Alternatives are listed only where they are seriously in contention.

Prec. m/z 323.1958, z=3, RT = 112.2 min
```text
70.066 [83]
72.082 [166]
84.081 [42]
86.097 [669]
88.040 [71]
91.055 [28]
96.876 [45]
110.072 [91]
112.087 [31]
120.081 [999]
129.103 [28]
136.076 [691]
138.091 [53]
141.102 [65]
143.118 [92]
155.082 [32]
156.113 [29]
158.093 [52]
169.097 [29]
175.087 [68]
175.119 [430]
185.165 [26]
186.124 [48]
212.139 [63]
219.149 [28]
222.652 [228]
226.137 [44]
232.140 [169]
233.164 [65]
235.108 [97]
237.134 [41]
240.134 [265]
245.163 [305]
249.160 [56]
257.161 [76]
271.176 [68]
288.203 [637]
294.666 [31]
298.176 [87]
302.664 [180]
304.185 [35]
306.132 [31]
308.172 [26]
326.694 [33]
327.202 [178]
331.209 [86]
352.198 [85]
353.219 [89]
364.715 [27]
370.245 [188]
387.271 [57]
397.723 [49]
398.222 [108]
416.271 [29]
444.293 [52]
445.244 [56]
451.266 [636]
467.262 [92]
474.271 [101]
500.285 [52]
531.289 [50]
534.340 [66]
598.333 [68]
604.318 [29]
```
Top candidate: [Carbamidomethyl]-AKLFYLR
Confidence in the match: 60%
Other candidates: AK[Carbamidomethyl]LFYLR [15%]; something unlisted [25%]
Localization is not certain.
Measured neutral mass: 966.566 Da
Marked peaks for the leading candidate: immonium K-NH3 at 84.081, immonium L/I at 86.097, immonium R-NH3 at 112.087, b2-H2O²⁺ at 120.081, immonium Y at 136.076, y1-NH3 at 158.093, y1 at 175.119, y3²⁺ at 226.137, b2-NH3 at 240.134, b2 at 257.161, y2-NH3 at 271.176, y2 at 288.203, b3-NH3 at 353.219, b3 at 370.245, y3 at 451.266, b4-NH3 at 500.285, y4 at 598.333

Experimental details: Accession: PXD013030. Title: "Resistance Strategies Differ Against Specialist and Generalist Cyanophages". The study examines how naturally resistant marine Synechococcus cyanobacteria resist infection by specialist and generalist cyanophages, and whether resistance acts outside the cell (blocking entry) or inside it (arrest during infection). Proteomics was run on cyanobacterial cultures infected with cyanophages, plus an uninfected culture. Sample conditions: organism: Synechococcus; treatment: cyanophage infection. The peptides come from proteins digested with trypsin. The mass spectrometer used was Q Exactive, with HCD as the fragmentation method.